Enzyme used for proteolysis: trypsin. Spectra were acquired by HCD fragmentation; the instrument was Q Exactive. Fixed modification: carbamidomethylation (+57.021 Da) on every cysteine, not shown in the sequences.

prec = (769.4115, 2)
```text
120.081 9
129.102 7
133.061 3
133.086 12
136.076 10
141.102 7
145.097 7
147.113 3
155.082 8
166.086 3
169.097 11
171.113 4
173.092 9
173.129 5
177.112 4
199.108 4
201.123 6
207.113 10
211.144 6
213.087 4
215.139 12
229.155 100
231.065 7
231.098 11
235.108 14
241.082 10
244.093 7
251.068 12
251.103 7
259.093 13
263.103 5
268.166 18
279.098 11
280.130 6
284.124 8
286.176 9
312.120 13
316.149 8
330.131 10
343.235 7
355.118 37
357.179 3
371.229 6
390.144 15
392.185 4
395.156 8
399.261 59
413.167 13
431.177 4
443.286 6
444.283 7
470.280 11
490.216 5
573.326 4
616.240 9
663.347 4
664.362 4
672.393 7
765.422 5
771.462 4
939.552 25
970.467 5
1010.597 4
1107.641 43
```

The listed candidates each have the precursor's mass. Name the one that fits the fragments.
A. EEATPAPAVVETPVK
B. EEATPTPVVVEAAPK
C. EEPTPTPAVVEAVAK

EEATPAPAVVETPVK, listed as A.

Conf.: near certain
Explained peaks: 147.11 is y_1, 343.24 is y_3, 444.28 is y_4, 573.33 is y_5, 672.39 is y_6, 771.46 is y_7, 939.55 is y_9, 470.28 is y_9++, 1010.60 is y_10, 1107.64 is y_11, 259.09 is b_2, 330.13 is b_3, 431.18 is b_4, 129.10 is y_1-H2O, 229.16 is y_2-NH3, 241.08 is b_2-H2O, 312.12 is b_3-H2O, 413.17 is b_4-H2O, 231.10 is a_2, 141.10 is PA-CO internal, 145.10 is AT-CO internal, 155.08 is AT-H2O internal, 169.10 is PA internal, 171.11 is AV internal, 173.09 is AT internal, 199.11 is TP internal, 268.17 is PAV internal